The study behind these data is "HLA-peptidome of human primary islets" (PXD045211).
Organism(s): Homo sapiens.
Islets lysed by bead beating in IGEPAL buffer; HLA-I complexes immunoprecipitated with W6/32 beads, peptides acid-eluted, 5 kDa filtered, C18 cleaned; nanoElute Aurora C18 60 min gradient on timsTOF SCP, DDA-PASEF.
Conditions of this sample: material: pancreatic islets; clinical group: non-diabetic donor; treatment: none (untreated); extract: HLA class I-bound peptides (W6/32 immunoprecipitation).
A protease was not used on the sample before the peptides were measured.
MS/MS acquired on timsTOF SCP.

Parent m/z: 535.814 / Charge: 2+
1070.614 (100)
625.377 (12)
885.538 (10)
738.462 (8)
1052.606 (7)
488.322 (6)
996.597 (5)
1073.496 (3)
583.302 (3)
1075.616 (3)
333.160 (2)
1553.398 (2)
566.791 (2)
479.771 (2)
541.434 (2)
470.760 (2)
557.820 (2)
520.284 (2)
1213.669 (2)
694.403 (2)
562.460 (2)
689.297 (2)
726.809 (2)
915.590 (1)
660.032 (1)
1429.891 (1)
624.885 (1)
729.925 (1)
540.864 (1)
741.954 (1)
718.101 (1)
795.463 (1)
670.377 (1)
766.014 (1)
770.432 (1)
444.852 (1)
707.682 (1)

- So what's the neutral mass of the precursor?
  1069.613 Da, from (m/z − 1.00728) × 2.

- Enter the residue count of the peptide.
  9 amino acid residues.

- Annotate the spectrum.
  333.160: b3, 488.322: y4, 583.302: b5, 625.377: y5, 738.462: y6, 885.538: y7, 1070.614: precursor

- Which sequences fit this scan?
  GQFLHSLRL (confidence 99%)

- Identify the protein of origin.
  11-beta-hydroxysteroid dehydrogenase type 2 (HSD11B2, P80365), residues 305 to 313.

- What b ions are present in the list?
  b3 and b5.

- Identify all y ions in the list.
  y4, y5, y6 and y7.